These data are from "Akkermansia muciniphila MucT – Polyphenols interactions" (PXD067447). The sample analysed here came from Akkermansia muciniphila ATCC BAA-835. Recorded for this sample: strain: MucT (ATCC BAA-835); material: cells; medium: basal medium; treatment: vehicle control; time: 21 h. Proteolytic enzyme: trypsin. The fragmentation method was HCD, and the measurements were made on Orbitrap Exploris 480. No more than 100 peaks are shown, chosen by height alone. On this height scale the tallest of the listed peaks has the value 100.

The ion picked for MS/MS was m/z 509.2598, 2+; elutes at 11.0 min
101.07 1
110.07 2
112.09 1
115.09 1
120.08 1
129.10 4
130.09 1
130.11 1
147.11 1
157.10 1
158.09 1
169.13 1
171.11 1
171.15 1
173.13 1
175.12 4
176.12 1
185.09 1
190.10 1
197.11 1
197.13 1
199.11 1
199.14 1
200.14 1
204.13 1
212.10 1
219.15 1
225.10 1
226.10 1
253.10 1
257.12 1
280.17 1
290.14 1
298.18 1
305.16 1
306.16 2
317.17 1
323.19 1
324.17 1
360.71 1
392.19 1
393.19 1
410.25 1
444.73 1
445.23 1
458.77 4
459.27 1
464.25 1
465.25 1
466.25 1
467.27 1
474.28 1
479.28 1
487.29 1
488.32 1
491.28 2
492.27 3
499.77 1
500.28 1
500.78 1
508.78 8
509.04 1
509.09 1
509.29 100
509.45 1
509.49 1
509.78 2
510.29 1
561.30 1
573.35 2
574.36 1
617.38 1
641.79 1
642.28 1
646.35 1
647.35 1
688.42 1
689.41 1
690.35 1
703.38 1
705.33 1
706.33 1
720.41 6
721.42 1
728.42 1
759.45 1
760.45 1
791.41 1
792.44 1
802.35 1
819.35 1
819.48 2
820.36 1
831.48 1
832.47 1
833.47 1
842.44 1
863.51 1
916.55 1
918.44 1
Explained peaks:
ion	m/z
y1 +K	147.11
y6	705.33
y8 +VN	918.44
b2 +VV	199.14
y1-H2O	129.10
y1-NH3	130.09
y7-NH3	802.35
a2	171.15
y1-H2O iso1	130.11
y6 iso1	706.33
Best match: VVNNNGSWK [probable]
Theoretical neutral mass: 1016.5039 Da
Error: +1.1 ppm
Backbone bonds with an ion: 4 of 8
From protein: Uncharacterized protein (Amuc_0826, B2UQC4)
Protein positions: 288-296
Taxon: Akkermansia muciniphila
Residues the ladder does not order: N4-W8